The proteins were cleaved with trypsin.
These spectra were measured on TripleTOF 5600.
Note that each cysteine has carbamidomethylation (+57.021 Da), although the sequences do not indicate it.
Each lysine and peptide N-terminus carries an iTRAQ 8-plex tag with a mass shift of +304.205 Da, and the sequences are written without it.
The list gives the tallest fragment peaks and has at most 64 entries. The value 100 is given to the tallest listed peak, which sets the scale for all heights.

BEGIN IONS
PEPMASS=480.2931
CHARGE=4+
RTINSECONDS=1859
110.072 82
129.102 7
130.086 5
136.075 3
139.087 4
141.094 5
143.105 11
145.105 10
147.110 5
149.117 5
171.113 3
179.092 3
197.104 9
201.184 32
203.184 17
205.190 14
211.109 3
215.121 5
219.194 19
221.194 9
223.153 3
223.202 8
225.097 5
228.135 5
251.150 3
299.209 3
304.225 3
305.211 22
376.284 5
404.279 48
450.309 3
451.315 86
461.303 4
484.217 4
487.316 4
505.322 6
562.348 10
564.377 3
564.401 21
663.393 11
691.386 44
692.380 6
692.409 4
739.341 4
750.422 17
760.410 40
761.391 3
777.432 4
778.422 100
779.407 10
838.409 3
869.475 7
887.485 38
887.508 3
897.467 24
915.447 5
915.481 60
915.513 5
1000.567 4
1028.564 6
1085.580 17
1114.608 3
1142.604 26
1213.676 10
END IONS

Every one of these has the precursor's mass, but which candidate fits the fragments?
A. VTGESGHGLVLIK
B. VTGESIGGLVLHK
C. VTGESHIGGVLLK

C, that is, VTGESHIGGVLLK.

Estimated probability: 99%
Interpreted peaks: b5 (778.422), y1 (451.315), H immonium (110.072), b6 (915.481), b1 (404.279), b4 (691.386), b5-H2O (760.410), a6 (887.485), b9 (1142.604), b6-H2O (897.467), whole tag (305.211), y2 (564.401), b8 (1085.580), a5 (750.422), a4 (663.393), b3 (562.348), internal SH-CO (197.104), b2 (505.322), b7 (1028.564), internal SH (225.097), internal IGG (228.135), a1 (376.284), a7 (1000.567), b2-H2O (487.316), internal HI-CO (223.153), a9 (1114.608), internal IG (171.113), internal HI (251.150)